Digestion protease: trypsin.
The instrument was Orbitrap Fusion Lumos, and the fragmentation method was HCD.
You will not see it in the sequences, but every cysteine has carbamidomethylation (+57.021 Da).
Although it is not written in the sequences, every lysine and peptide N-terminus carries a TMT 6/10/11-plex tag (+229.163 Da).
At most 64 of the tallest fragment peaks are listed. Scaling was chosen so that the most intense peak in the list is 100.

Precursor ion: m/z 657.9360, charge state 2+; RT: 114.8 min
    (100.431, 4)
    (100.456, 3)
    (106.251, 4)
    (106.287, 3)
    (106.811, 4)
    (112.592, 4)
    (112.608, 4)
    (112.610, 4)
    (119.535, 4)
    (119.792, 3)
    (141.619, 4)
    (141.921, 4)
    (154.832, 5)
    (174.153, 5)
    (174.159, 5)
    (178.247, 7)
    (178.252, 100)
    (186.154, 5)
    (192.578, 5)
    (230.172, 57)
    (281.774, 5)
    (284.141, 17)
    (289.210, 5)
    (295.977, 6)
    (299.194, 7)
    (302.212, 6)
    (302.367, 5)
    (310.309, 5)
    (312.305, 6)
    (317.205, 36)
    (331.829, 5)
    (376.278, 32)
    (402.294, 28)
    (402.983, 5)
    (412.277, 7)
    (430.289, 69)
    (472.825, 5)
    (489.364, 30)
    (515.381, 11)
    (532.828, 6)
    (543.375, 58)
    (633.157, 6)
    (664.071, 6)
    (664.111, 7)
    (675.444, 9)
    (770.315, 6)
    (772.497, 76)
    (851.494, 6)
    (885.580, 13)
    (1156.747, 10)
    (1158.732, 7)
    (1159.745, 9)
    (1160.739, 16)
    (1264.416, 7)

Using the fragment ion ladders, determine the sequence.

For the precursor at m/z 657.9360 in charge state 2+, the neutral mass is 1313.857 Da.

From the C-terminus, the y series, with water plus one proton (19.018) as its origin:
y1 376.278: +357.260 = K(+229.16)
y2 489.364: +113.086 = L/I
y3 675.444: +186.080 = W
y4 772.497: +97.053 = P
y5 885.580: +113.083 = L/I
Delta mass, final y ion to intact peptide (MH+): 429.28 = perhaps L/I + S, or T + V, after taking off the terminal +229.16 (order unknown)

In the b series, reading runs from the N-terminus and begins at a proton (1.007):
b1 317.205: +316.198 = S with the terminal +229.16
b2 430.289: +113.084 = L/I
b3 543.375: +113.086 = L/I

The peptide that matches is SLLPWLK, with a calculated mass of 1313.848 Da. The masses do not tell L from I, so that choice is not read from the ladders.

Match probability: 99%
Assigned peaks: [(772.497, "y4"), (430.289, "b2"), (543.375, "b3"), (230.172, "whole tag"), (317.205, "b1"), (376.278, "y1"), (489.364, "y2"), (402.294, "a2"), (284.141, "PW internal"), (885.580, "y5"), (515.381, "a3"), (675.444, "y3"), (412.277, "b2-H2O"), (289.210, "a1")]